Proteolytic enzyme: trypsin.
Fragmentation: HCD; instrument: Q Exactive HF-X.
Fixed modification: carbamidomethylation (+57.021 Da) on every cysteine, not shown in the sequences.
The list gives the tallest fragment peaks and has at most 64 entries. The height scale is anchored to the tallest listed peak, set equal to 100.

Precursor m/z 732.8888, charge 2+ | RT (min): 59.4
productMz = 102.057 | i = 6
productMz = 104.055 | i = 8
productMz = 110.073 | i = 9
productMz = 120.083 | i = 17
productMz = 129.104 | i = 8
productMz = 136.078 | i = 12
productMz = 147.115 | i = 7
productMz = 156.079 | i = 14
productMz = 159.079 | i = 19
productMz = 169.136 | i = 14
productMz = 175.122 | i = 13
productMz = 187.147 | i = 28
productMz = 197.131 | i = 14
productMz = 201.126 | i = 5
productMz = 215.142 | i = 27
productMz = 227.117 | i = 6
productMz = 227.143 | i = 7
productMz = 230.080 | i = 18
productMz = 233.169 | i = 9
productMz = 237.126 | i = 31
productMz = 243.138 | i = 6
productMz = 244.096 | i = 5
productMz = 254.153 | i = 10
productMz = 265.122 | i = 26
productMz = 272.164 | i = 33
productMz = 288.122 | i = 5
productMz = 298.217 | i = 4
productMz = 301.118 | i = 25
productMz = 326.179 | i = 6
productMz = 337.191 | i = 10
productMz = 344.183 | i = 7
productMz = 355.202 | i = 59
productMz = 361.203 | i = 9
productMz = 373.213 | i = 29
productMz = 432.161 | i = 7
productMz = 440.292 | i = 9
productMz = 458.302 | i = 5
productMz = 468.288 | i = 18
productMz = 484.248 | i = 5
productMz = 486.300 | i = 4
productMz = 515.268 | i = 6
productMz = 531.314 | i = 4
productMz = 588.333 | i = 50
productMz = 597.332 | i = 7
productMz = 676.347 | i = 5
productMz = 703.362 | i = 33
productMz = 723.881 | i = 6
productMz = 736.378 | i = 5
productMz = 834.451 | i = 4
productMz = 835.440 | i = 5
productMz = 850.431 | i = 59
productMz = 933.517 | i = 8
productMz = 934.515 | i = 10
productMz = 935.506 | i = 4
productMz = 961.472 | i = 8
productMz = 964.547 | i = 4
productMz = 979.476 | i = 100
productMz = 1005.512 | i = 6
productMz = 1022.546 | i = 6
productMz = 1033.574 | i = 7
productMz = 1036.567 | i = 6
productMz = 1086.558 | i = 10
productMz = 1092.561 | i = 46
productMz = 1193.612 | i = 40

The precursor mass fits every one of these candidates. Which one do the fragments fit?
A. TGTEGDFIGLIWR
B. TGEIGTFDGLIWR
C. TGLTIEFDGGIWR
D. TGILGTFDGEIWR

It is C, TGLTIEFDGGIWR. b and y ions matched: 3 for A, 4 for B, 13 for C and 5 for D.

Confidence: very strong
Peaks accounted for:
- y_1, 175.122
- y_2, 361.203
- y_4, 531.314
- y_5, 588.333
- y_6, 703.362
- y_7, 850.431
- y_8, 979.476
- y_9, 1092.561
- y_10, 1193.612
- b_2, 159.079
- b_3, 272.164
- b_4, 373.213
- b_5, 486.300
- y_8-18, 961.472
- b_3-18, 254.153
- b_4-18, 355.202
- b_5-18, 468.288
- b_6-18, 597.332
- b_11-18, 1086.558
- a_5, 458.302
- parent-18^2, 723.881
- int. LT-28, 187.147
- int. LT-18, 197.131
- int. LT, 215.142
- int. DGG, 230.080
- int. IE, 243.138
- immonium E, 102.057
- immonium F, 120.083